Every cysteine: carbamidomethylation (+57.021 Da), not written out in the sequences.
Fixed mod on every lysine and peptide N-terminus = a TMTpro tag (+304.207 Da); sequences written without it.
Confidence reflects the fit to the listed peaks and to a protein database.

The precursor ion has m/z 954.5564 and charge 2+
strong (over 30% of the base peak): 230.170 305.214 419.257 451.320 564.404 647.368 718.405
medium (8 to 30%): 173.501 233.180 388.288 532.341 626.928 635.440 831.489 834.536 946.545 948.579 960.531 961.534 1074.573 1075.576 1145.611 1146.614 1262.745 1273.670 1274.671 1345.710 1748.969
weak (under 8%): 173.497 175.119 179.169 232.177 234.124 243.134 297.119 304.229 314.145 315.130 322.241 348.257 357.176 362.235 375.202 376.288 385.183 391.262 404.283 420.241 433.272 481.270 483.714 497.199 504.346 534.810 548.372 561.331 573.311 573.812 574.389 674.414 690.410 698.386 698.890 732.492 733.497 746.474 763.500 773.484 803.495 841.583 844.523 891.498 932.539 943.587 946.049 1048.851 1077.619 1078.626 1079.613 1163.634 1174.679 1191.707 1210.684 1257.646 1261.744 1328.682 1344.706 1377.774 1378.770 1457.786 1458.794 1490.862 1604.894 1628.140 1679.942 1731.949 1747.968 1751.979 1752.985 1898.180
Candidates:
- NLDALENAQAIK, 99%
Chemical formula: C71[13C]14H144N18[15N]4O26
Theoretical neutral mass: 1907.0973 Da
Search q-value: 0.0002
Organism: Rattus norvegicus
Precursor neutral mass: 1907.098 Da
Ion assignments:
451.320 y1
647.368 b3
419.257 b1
718.405 b4
564.404 y2
305.214 cleaved tag
831.489 b5
635.440 y3
961.534 b6 isotope
960.531 b6
1075.576 b7 isotope
532.341 b2
1074.573 b7
948.579 y6
834.536 y5
1145.611 b8
1273.670 b9
763.500 y4
1344.706 b10
746.474 y4-NH3
803.495 a5
504.346 a2
1077.619 y7
1261.744 y9
690.410 a4
385.183 int NAQA
243.134 int LE
391.262 a1
946.049 precursor-NH3++
297.119 int ENA-H2O
1457.786 b11
932.539 a6
314.145 int NAQ
315.130 int ENA
357.176 int LEN

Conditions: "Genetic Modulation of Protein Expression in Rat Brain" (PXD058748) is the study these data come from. This one is from Rattus norvegicus. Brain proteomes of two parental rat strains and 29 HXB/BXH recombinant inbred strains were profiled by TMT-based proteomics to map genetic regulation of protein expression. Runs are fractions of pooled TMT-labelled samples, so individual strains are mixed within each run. The sample: material: whole brain. The digesting enzyme was trypsin. Precursors were fragmented using HCD; instrument: Orbitrap Fusion.